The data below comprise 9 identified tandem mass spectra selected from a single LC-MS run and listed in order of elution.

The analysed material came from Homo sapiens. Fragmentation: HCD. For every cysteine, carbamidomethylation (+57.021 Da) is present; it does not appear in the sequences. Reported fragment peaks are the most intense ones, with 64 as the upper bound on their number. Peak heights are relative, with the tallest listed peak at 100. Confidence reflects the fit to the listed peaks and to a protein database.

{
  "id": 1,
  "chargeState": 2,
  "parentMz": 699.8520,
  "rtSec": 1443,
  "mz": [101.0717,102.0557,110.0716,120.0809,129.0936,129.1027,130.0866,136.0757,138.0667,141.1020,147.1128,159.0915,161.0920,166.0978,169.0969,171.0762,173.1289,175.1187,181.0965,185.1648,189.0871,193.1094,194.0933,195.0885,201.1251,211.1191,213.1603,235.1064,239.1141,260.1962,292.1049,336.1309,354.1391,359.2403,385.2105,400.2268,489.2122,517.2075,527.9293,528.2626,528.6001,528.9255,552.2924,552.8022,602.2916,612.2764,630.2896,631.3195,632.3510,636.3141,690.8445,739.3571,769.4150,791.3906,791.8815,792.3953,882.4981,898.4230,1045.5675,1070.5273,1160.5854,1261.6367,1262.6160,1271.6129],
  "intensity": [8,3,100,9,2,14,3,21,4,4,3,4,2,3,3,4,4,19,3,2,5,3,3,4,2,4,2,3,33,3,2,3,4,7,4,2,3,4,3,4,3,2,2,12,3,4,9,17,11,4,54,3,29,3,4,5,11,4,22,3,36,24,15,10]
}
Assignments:
175.1187  y1 +R
359.2403  y3 +AL
632.3510  y5 +CL
769.4150  y6 +H
385.2105  y6++
882.4981  y7 +I
1045.5675  y8 +Y
1160.5854  y9 +D
1261.6367  y10 +T
631.3195  y10++
239.1141  b2 +HT
354.1391  b3 +D
517.2075  b4 +Y
630.2896  b5 +I
336.1309  b3-H2O
612.2764  b5-H2O
211.1191  a2
489.2122  a4
602.2916  a5
690.8445  parent-H2O++
110.0716  immonium H
136.0757  immonium Y
Peptide matches:
#1 HTDYIHCLALR (almost certain)
Precursor mass error: +1.5 ppm | Explained intensity: 70% | Bonds covered: 8 of 10 | From protein: THO complex subunit 6 (THOC6, Q86W42) | Observed mass: 1397.689 Da

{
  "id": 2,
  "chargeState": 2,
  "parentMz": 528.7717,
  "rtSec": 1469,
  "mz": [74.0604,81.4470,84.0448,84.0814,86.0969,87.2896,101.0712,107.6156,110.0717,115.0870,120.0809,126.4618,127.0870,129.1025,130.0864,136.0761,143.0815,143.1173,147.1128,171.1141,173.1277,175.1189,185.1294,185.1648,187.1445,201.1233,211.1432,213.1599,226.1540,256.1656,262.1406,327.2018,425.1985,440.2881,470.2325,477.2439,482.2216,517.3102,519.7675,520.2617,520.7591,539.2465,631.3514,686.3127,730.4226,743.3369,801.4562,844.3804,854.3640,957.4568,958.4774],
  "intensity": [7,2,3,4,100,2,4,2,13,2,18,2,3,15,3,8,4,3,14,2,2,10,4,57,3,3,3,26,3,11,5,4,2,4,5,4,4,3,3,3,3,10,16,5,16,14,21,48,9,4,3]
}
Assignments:
147.1128  y1 +K
262.1406  y2 +D
425.1985  y3 +Y
482.2216  y4 +G
539.2465  y5 +G
686.3127  y6 +F
743.3369  y7 +G
844.3804  y8 +T
957.4568  y9 +L
213.1599  b2 +VL
129.1025  y1-H2O
130.0864  y1-NH3
470.2325  y9-H2O++
185.1648  a2
519.7675  parent-H2O++
520.2617  parent-NH3++
74.0604  immonium T
84.0814  immonium K-NH3
86.0969  immonium L/I
120.0809  immonium F
136.0761  immonium Y
520.7591  parent-NH3++ iso1
Peptide matches:
#1 VLTGFGGYDK (almost certain)
Precursor mass error: +0.1 ppm | Explained intensity: 69% | Bonds covered: 9 of 9 | From protein: Synaptic vesicle membrane protein VAT-1 homolog (VAT1, Q99536) | Observed mass: 1055.529 Da

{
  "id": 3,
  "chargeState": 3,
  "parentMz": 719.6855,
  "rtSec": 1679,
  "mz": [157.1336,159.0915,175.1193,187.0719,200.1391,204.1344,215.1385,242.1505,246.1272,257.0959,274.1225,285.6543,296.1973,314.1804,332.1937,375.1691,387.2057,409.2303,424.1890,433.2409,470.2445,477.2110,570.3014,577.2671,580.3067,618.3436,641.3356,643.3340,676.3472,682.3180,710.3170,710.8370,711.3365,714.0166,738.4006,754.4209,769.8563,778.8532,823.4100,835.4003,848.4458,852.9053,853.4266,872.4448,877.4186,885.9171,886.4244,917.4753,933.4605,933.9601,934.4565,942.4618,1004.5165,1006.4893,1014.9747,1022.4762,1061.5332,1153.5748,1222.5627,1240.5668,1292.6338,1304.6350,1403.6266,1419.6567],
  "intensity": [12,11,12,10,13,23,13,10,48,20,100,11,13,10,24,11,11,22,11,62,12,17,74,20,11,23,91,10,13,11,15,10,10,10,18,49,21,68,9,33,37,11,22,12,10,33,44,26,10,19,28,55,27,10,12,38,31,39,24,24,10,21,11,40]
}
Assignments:
204.1344  y2 +GK
332.1937  y3 +Q
433.2409  y4 +T
570.3014  y5 +H
285.6543  y5++
641.3356  y6 +A
754.4209  y7 +L
917.4753  y8 +Y
1004.5165  y9 +S
1061.5332  y10 +G
1304.6350  y12 +NE
1419.6567  y13 +N(+0.98)
710.3170  y13++
778.8532  y14++ +H
835.4003  y15++ +L
885.9171  y16++ +T
942.4618  y17++ +L
1022.4762  y18++ +C
274.1225  b2 +LC
387.2057  b3 +L
738.4006  b6 +TLH
853.4266  b7 +N(+0.98)
577.2671  b10++ +NEG
1240.5668  b11 +S
1403.6266  b12 +Y
314.1804  y3-H2O
769.8563  y14-H2O++
877.4186  y16-NH3++
933.4605  y17-H2O++
933.9601  y17-NH3++
470.2445  b4-H2O
1222.5627  b11-H2O
246.1272  a2
714.0166  parent-NH3+++
187.0719  internal-EG
215.1385  internal-LT
375.1691  internal-CLT
886.4244  y16++ iso1
934.4565  y17-NH3++ iso1
Peptide matches:
#1 LCLTLHN(+0.98)NEGSYLAHTQGK (highly likely)
Precursor mass error: +1.2 ppm | Explained intensity: 76% | Bonds covered: 16 of 18 | From protein: Splicing factor 3A subunit 2 (SF3A2, Q15428) | Observed mass: 2156.035 Da

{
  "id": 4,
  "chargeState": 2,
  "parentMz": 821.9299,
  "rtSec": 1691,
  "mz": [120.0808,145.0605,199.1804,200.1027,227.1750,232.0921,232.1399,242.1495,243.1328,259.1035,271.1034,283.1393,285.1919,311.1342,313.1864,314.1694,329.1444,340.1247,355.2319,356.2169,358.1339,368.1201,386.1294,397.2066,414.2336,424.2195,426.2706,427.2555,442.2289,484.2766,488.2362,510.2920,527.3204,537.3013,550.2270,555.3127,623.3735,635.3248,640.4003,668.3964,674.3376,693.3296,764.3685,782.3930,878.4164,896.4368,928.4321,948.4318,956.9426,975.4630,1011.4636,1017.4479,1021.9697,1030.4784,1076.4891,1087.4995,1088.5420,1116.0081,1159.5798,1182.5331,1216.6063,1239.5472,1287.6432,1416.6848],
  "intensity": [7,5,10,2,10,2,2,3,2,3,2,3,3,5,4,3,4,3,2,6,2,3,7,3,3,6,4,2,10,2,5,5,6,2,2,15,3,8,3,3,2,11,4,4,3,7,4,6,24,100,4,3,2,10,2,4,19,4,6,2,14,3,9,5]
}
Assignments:
232.1399  y2 +GR
693.3296  y6
764.3685  y7 +A
878.4164  y8 +N
975.4630  y9 +P
488.2362  y9++
1088.5420  y10 +L
1159.5798  y11 +A
1216.6063  y12 +G
1287.6432  y13 +A
1416.6848  y14 +E
227.1750  b2 +LL
356.2169  b3 +E
427.2555  b4 +A
484.2766  b5 +G
555.3127  b6 +A
668.3964  b7 +L
635.3248  y13-H2O++
537.3013  b6-H2O
199.1804  a2
527.3204  a6
640.4003  a7
200.1027  internal-AGA
242.1495  internal-GAL
243.1328  internal-LE
283.1393  internal-PNA
313.1864  internal-AGAL
314.1694  internal-LEA
329.1444  internal-EAGA
Peptide matches:
#1 LLEAGALPNAPNSYGR (almost certain)
Precursor mass error: -1.4 ppm | Explained intensity: 62% | Bonds covered: 10 of 15 | From protein: Cyclin-dependent kinase inhibitor 2A (CDKN2A, P42771) | Observed mass: 1641.845 Da

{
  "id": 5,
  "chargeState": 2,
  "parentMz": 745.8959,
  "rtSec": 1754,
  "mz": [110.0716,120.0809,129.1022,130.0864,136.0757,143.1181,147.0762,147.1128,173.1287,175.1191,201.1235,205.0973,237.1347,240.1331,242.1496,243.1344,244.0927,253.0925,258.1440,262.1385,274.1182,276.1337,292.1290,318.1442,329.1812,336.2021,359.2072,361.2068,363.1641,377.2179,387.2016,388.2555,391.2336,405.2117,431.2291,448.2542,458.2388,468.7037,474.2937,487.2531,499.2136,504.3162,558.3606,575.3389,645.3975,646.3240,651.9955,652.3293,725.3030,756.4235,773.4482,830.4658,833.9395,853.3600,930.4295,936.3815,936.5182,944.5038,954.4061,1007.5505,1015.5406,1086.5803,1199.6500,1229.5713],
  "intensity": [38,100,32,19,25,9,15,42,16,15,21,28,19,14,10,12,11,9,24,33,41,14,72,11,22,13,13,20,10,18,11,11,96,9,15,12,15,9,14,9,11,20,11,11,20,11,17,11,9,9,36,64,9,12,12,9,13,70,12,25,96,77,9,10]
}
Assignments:
147.1128  y1 +K
262.1385  y2 +D
361.2068  y3 +V
474.2937  y4 +L
575.3389  y5 +T
773.4482  y7 +PT
830.4658  y8 +G
944.5038  y9 +N
1015.5406  y10 +A
1086.5803  y11 +A
1199.6500  y12 +L
205.0973  b2 +FG
292.1290  b3 +S
405.2117  b4 +L
129.1022  y1-H2O
130.0864  y1-NH3
756.4235  y7-NH3
274.1182  b3-H2O
387.2016  b4-H2O
458.2388  b5-H2O
377.2179  a4
173.1287  internal-SL-CO
201.1235  internal-SL
240.1331  internal-GSL-H2O
258.1440  internal-GSL
329.1812  internal-GSLA
120.0809  immonium F
Peptide matches:
#1 FGSLAANGPTTLVDK (almost certain)
Precursor mass error: -0.3 ppm | Explained intensity: 61% | Bonds covered: 12 of 14 | From protein: Nuclear pore complex protein Nup50 (NUP50, Q9UKX7) | Observed mass: 1489.777 Da

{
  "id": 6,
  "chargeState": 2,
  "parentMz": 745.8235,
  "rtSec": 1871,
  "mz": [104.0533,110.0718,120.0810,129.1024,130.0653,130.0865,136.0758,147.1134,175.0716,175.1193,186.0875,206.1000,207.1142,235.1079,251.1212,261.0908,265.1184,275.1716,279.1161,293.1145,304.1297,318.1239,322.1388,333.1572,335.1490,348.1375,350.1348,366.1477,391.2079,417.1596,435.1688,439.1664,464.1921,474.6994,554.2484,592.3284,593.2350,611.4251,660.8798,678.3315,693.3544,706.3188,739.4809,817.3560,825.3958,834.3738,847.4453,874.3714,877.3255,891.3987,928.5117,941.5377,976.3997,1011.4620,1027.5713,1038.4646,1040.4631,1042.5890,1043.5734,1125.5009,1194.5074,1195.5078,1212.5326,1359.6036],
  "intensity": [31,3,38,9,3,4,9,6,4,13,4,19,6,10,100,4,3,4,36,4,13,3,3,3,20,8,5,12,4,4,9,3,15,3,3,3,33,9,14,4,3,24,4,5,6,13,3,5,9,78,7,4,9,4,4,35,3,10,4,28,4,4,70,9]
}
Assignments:
175.1193  y1 +R
335.1490  y2 +C
464.1921  y3 +E
593.2350  y4 +E
706.3188  y5 +I
834.3738  y6 +Q
891.3987  y7 +G
1038.4646  y8 +F
1125.5009  y9 +S
1212.5326  y10 +S
1359.6036  y11 +F
279.1161  b2 +MF
366.1477  b3 +S
318.1239  y2-NH3
817.3560  y6-NH3
874.3714  y7-NH3
554.2484  y9-H2O++
1195.5078  y10-NH3
348.1375  b3-H2O
435.1688  b4-H2O
251.1212  a2
175.0716  internal-SS
186.0875  internal-GQ
207.1142  internal-FS-CO
235.1079  internal-FS
304.1297  internal-FSS-H2O
322.1388  internal-FSS
333.1572  internal-FGQ
104.0533  immonium M
120.0810  immonium F
Peptide matches:
#1 MFSSFGQIEECR (almost certain)
Precursor mass error: -0.4 ppm | Explained intensity: 77% | Bonds covered: 11 of 11 | From protein: CUGBP Elav-like family member 1 (CELF1, Q92879) | Observed mass: 1489.632 Da

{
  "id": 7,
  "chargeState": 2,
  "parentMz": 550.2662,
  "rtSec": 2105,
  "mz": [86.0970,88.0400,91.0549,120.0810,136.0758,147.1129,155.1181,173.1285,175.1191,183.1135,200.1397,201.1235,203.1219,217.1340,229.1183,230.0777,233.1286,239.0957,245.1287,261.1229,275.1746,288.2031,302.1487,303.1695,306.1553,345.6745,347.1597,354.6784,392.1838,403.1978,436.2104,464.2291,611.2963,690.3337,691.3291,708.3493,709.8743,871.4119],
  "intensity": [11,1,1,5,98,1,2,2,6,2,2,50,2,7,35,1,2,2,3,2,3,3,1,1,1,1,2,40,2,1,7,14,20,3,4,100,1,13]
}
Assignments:
175.1191  y1 +R
464.2291  y4 +GTM
611.2963  y5 +F
708.3493  y6 +P
354.6784  y6++
871.4119  y7 +Y
436.2104  y7++
229.1183  b2 +DL
392.1838  b3 +Y
690.3337  y6-H2O
691.3291  y6-NH3
345.6745  y6-H2O++
88.0400  a1
201.1235  a2
217.1340  internal-PF-CO
233.1286  internal-YP-CO
245.1287  internal-PF
261.1229  internal-YP
302.1487  internal-PFG
403.1978  internal-PFGT
86.0970  immonium L/I
120.0810  immonium F
136.0758  immonium Y
Peptide matches:
#1 DLYPFGTMR (almost certain)
Precursor mass error: +0.9 ppm | Explained intensity: 94% | Bonds covered: 5 of 8 | From protein: Probable ATP-dependent RNA helicase DDX17 (DDX17, Q92841) | Observed mass: 1098.518 Da

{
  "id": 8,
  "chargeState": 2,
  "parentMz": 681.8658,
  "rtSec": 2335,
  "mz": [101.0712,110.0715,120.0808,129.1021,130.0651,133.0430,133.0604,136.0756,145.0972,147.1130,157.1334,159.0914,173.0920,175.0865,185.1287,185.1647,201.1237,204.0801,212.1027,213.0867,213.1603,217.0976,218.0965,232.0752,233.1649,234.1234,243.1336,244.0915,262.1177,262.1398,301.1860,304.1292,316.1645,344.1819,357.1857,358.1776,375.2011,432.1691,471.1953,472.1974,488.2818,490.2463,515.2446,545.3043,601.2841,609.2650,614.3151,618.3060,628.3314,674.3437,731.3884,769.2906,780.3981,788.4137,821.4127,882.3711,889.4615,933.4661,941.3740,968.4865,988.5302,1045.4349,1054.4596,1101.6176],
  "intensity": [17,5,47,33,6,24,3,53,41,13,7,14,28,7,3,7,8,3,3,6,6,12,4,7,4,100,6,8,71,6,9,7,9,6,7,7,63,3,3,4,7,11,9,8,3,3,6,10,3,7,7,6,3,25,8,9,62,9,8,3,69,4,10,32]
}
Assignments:
147.1130  y1 +K
262.1398  y2 +D
490.2463  y4 +DI
618.3060  y5 +Q
731.3884  y6 +L
788.4137  y7 +G
889.4615  y8 +T
988.5302  y9 +V
1101.6176  y10 +I
262.1177  b2 +NF
375.2011  b3 +I
129.1021  y1-H2O
601.2841  y5-NH3
357.1857  b3-H2O
358.1776  b3-NH3
234.1234  a2
185.1647  internal-IV-CO
201.1237  internal-VT
213.1603  internal-IV
244.0915  internal-QD
101.0712  immonium Q
120.0808  immonium F
Peptide matches:
#1 NFIVTGLQDIDK (almost certain)
Precursor mass error: -1.5 ppm | Explained intensity: 61% | Bonds covered: 9 of 11 | From protein: Mediator of RNA polymerase II transcription subunit 10 (MED10, Q9BTT4) | Observed mass: 1361.717 Da

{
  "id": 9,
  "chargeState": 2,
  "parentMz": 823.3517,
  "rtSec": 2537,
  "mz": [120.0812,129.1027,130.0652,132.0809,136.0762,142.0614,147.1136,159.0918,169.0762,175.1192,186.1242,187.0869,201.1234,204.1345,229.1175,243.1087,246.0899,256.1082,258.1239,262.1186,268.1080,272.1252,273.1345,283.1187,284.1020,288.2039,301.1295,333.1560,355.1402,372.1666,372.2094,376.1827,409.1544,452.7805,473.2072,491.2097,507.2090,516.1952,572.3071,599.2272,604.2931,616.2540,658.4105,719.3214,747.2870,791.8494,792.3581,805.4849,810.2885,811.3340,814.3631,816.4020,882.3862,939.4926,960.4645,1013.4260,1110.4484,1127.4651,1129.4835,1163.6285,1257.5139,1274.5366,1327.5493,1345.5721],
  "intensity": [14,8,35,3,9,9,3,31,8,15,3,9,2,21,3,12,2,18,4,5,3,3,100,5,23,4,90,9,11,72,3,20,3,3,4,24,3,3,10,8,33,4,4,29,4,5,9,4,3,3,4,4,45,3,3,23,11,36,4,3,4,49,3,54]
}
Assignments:
147.1136  y1 +K
204.1345  y2 +G
376.1827  y4 +GD
491.2097  y5 +D
604.2931  y6 +L
719.3214  y7 +D
882.3862  y8 +Y
1013.4260  y9 +M
1127.4651  y10 +N
1274.5366  y11 +F
1345.5721  y12 +A
301.1295  b2 +NW
372.1666  b3 +A
1327.5493  b11
129.1027  y1-H2O
186.1242  y2-H2O
1110.4484  y10-NH3
1257.5139  y11-NH3
283.1187  b2-H2O
284.1020  b2-NH3
355.1402  b3-NH3
616.2540  b5-NH3
747.2870  b6-NH3
273.1345  a2
201.1234  internal-DL-CO
229.1175  internal-DL
246.0899  internal-NM
258.1239  internal-WA
262.1186  internal-FN
333.1560  internal-AFN
409.1544  internal-NMY
507.2090  internal-YDLD
120.0812  immonium F
136.0762  immonium Y
159.0918  immonium W
Peptide matches:
#1 NWAFNMYDLDGDGK (almost certain)
Precursor mass error: +0.6 ppm | Explained intensity: 79% | Bonds covered: 12 of 13 | From protein: Visinin-like protein 1 (VSNL1, P62760) | Observed mass: 1644.689 Da